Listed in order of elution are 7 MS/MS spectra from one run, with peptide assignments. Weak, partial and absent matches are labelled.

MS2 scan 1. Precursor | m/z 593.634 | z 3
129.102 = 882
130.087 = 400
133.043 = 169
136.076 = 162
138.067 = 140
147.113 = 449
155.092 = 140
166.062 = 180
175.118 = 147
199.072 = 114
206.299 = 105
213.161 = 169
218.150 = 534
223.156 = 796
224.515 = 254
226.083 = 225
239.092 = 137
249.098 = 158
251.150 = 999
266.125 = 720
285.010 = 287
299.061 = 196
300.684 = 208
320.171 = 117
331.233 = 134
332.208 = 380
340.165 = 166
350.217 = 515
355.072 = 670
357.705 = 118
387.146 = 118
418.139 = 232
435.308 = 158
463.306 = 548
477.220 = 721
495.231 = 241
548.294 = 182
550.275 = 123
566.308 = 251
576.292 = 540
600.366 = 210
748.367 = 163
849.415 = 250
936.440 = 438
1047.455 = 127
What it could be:
* HLVIHNESTC[+57.0215]EQLAK: 99%
Monoisotopic mass: 1777.8781 Da
Precursor neutral mass: 1777.880 Da
Annotation: 129.102 [y(1)-H2O], 130.087 [y(1)-NH3], 133.043 [imm. C(cam)], 147.113 [y(1)], 213.161 [internal LV], 218.150 [y(2)], 223.156 [a(2)], 251.150 [b(2)], 300.684 [b(5)++], 331.233 [y(3)], 332.208 [b(3)-H2O], 350.217 [b(3)], 357.705 [b(6)++], 418.139 [internal C[+57.0215]EQ], 435.308 [a(4)], 463.306 [b(4)], 600.366 [b(5)], 748.367 [y(6)], 849.415 [y(7)], 936.440 [y(8)]

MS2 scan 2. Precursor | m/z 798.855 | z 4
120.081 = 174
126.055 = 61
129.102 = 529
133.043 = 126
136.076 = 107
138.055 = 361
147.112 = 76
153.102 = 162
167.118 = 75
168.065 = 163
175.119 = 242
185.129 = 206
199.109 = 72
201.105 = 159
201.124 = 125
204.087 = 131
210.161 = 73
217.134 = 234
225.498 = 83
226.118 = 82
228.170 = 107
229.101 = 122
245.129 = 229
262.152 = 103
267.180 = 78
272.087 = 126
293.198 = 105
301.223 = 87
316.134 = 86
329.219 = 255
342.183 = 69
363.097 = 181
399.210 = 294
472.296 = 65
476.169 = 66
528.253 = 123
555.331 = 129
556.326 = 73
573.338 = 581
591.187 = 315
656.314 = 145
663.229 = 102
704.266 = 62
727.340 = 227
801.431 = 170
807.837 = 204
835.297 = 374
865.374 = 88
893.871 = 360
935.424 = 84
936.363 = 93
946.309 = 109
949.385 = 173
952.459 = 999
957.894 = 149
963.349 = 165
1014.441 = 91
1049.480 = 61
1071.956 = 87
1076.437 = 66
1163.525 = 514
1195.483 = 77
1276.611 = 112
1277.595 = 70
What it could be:
* KVTPFPMSC[+57.0215]DLQGDC[+57.0215]AC[+57.0215]RDPQAQEHSR selected as M+2: 99%
Monoisotopic mass: 3189.3849 Da
Precursor neutral mass: 3191.391 Da (M+2 peak)
Annotation: 120.081 [imm. F], 133.043 [imm. C(cam)], 175.119 [y(1)], 199.109 [internal TP], 201.105 [internal PM-CO], 201.124 [internal VT], 210.161 [b(2)-H2O], 226.118 [internal PQ], 228.170 [b(2)], 229.101 [internal PM], 245.129 [y(2)-NH3], 262.152 [y(2)], 301.223 [a(3)], 316.134 [internal PMS], 329.219 [b(3)], 342.183 [internal PFP], 363.097 [internal SC[+57.0215]D], 399.210 [y(3)], 528.253 [y(4)], 555.331 [b(5)-H2O], 573.338 [b(5)], 591.187 [internal PMSC[+57.0215]D], 656.314 [y(5)], 727.340 [y(6)], 801.431 [b(7)], 807.837 [y(13)++], 865.374 [y(14)++], 893.871 [y(15)++], 935.424 [y(8)-NH3], 949.385 [y(16)-NH3++], 952.459 [y(8)], 957.894 [y(16)++], 1014.441 [y(17)++], 1049.480 [y(9)-H2O], 1071.956 [y(18)++], 1163.525 [b(10)], 1195.483 [y(20)++], 1276.611 [b(11)]

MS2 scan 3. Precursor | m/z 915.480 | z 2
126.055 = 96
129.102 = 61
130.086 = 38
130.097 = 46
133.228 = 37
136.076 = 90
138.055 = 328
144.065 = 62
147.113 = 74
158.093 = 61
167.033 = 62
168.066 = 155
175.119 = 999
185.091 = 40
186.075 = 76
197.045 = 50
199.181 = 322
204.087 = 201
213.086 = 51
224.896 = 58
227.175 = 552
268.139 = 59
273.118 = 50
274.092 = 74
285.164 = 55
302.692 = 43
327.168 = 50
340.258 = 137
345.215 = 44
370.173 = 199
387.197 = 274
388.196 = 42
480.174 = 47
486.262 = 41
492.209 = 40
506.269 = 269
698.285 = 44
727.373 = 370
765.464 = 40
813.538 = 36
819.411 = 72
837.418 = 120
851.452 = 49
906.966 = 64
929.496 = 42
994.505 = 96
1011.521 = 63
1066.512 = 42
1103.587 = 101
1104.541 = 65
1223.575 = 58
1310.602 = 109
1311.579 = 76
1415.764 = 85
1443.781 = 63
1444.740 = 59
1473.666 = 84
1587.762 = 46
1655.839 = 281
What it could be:
* LLIYSNN[+0.9840]QRPSGVPDR: 90%
Monoisotopic mass: 1828.9432 Da
Precursor neutral mass: 1828.945 Da
Annotation: 136.076 [imm. Y], 158.093 [y(1)-NH3], 175.119 [y(1)], 185.091 [internal PS], 199.181 [a(2)], 213.086 [internal PD], 227.175 [b(2)], 273.118 [y(2)-NH3], 285.164 [internal QR], 340.258 [b(3)], 370.173 [y(3)-NH3], 387.197 [y(3)], 480.174 [internal YSNN[+0.9840]], 486.262 [y(4)], 506.269 [y(9)++], 727.373 [y(7)], 819.411 [b(7)], 906.966 [precursor-NH3++], 994.505 [y(9)-NH3], 1011.521 [y(9)], 1103.587 [b(9)], 1223.575 [y(11)-NH3], 1310.602 [y(12)-NH3], 1473.666 [y(13)-NH3], 1655.839 [b(15)]

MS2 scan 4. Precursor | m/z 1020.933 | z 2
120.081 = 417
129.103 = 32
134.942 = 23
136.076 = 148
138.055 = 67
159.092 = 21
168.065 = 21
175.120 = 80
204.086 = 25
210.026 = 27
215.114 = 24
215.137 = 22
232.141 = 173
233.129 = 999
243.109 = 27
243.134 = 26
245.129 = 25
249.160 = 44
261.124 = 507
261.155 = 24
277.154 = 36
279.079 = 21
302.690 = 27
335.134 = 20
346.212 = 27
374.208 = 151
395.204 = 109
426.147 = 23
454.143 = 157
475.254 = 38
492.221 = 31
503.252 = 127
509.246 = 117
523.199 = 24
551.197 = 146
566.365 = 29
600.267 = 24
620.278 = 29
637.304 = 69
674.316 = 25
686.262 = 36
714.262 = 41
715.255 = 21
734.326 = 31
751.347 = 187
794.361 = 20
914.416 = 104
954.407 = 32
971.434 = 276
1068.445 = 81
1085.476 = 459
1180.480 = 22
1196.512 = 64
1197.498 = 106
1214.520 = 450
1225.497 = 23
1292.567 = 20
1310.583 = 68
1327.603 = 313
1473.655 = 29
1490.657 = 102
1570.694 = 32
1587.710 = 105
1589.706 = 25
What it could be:
* C[+39.9949]YFPYLENGYNQNYGR: 70%
Precursor neutral mass: 2039.851 Da
Annotation: 120.081 [imm. F], 136.076 [imm. Y], 175.120 [y(1)], 215.114 [y(2)-NH3], 215.137 [internal LE-CO], 232.141 [y(2)], 233.129 [internal PY-CO], 243.109 [internal NQ], 243.134 [internal LE], 245.129 [internal FP], 249.160 [internal YL-CO], 261.124 [internal PY], 277.154 [internal YL], 279.079 [a(2)], 335.134 [internal NGY], 374.208 [internal PYL], 395.204 [y(3)], 426.147 [a(3)], 454.143 [b(3)], 492.221 [y(4)-NH3], 503.252 [internal PYLE], 509.246 [y(4)], 523.199 [a(4)], 551.197 [b(4)], 620.278 [y(5)-NH3], 637.304 [y(5)], 674.316 [internal PYLENG], 686.262 [a(5)], 714.262 [b(5)], 734.326 [y(6)-NH3], 751.347 [y(6)], 794.361 [y(13)++], 914.416 [y(7)], 954.407 [y(8)-NH3], 971.434 [y(8)], 1068.445 [y(9)-NH3], 1085.476 [y(9)], 1196.512 [y(10)-H2O], 1197.498 [y(10)-NH3], 1214.520 [y(10)], 1310.583 [y(11)-NH3], 1327.603 [y(11)], 1473.655 [y(12)-NH3], 1490.657 [y(12)], 1570.694 [y(13)-NH3], 1587.710 [y(13)]

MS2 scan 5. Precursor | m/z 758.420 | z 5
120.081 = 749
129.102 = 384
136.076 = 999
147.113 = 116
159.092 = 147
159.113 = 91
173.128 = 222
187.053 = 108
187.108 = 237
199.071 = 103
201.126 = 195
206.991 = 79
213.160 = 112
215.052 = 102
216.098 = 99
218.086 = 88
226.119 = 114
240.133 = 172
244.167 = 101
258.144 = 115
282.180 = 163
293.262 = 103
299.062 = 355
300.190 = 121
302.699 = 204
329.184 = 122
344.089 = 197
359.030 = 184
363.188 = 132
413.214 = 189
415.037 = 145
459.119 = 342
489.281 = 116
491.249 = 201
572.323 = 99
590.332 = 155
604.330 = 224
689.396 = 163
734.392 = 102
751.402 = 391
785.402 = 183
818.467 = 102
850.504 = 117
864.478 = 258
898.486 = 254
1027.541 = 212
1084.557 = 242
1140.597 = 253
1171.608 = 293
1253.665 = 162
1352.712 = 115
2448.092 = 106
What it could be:
* NKFVTVQATFGTQVVEKVVLVSLQSGYLFIQTDK selected as M+1: 90%
Monoisotopic mass: 3786.0608 Da
Precursor neutral mass: 3787.064 Da (M+1 peak)
Annotation: 120.081 [imm. F], 129.102 [y(1)-H2O], 136.076 [imm. Y], 147.113 [y(1)], 159.113 [internal VS-CO], 187.108 [internal VS], 213.160 [internal VL], 216.098 [internal QS], 226.119 [b(2)-NH3], 240.133 [internal EK-H2O], 258.144 [internal EK], 282.180 [internal VTV-H2O], 300.190 [internal VTV], 329.184 [internal TVQ], 363.188 [y(3)], 489.281 [b(4)], 491.249 [y(4)], 572.323 [b(5)-H2O], 590.332 [b(5)], 604.330 [y(5)], 689.396 [b(6)], 751.402 [y(6)], 864.478 [y(7)], 1027.541 [y(8)], 1084.557 [y(9)], 1171.608 [y(10)]

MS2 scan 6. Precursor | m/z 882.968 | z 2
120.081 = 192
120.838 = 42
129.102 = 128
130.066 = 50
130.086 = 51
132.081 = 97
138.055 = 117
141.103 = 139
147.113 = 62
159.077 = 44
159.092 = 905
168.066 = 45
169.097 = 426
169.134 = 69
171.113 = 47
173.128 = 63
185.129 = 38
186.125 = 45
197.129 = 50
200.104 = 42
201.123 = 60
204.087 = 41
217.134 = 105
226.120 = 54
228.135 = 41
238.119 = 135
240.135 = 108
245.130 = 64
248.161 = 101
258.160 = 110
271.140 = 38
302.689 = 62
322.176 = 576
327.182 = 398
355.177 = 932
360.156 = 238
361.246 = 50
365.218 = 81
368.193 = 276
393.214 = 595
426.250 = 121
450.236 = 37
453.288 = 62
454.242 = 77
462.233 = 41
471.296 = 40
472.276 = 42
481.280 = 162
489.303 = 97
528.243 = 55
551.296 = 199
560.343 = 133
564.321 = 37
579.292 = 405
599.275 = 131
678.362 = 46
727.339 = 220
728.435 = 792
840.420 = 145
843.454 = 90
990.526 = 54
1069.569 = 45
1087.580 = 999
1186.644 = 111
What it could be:
* [-18.0106]-EIPAWVPFDPAAQITK: 75%
Precursor neutral mass: 1763.921 Da
Annotation: 120.081 [imm. F], 129.102 [y(1)-H2O], 130.086 [y(1)-NH3], 141.103 [internal PA-CO], 147.113 [y(1)], 159.092 [imm. W], 169.097 [internal PA], 197.129 [a(2)], 200.104 [internal AQ], 217.134 [internal PF-CO], 240.135 [internal PAA], 245.130 [internal PF], 248.161 [y(2)], 271.140 [internal AAQ], 322.176 [b(3)], 355.177 [internal PAW], 360.156 [internal PFD], 361.246 [y(3)], 365.218 [a(4)], 368.193 [internal PAAQ], 393.214 [b(4)], 454.242 [internal PAWV], 471.296 [y(4)-H2O], 472.276 [y(4)-NH3], 481.280 [internal PAAQI], 489.303 [y(4)], 528.243 [internal PFDPA], 551.296 [a(5)], 560.343 [y(5)], 579.292 [b(5)], 678.362 [b(6)], 728.435 [y(7)], 843.454 [y(8)], 990.526 [y(9)], 1069.569 [y(10)-H2O], 1087.580 [y(10)], 1186.644 [y(11)]

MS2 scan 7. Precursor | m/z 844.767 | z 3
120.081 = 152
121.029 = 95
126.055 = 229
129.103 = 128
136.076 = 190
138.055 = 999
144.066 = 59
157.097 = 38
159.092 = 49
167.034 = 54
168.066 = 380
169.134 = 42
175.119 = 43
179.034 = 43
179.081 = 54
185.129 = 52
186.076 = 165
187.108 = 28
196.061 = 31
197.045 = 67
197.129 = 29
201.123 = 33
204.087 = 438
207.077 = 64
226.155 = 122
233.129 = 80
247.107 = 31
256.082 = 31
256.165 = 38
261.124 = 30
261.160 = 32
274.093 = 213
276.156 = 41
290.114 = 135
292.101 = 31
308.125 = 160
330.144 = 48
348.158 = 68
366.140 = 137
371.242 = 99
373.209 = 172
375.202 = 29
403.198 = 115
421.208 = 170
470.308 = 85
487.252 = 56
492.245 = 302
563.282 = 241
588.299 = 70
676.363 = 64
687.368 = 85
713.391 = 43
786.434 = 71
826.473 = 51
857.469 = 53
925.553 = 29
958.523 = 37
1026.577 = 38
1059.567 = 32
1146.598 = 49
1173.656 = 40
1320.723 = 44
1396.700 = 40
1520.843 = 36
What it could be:
* [+43.0058]-YTIAALLSPYSYSTTAVVTNPKE: 90%
Monoisotopic mass: 2531.2795 Da
Precursor neutral mass: 2531.279 Da
Annotation: 136.076 [imm. Y], 179.081 [a(1)], 187.108 [y(3)++], 207.077 [b(1)], 256.165 [internal IAA], 276.156 [y(2)], 290.114 [b(2)-H2O], 308.125 [b(2)], 330.144 [internal SPY-H2O], 348.158 [internal SPY], 373.209 [y(3)], 403.198 [b(3)-H2O], 421.208 [b(3)], 487.252 [y(4)], 492.245 [b(4)], 563.282 [b(5)], 588.299 [y(5)], 676.363 [b(6)], 687.368 [y(6)], 786.434 [y(7)], 857.469 [y(8)], 958.523 [y(9)], 1059.567 [y(10)], 1146.598 [y(11)], 1396.700 [y(13)]

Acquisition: Derived from Homo sapiens. Serum proteomes were profiled longitudinally in mother-infant dyads with HLA-conferred type 1 diabetes susceptibility, where infants were weaned to extensively hydrolyzed or regular infant formula. Maternal samples were taken in pregnancy, at delivery and postpartum, and infant samples from cord blood onward, to study feeding effects, dyad correlations and perinatal and age-related changes. Conditions of this sample: material: serum; clinical group: HLA-conferred type 1 diabetes risk; time: time of delivery. Protease: trypsin. Acquired on Q Exactive HF with HCD.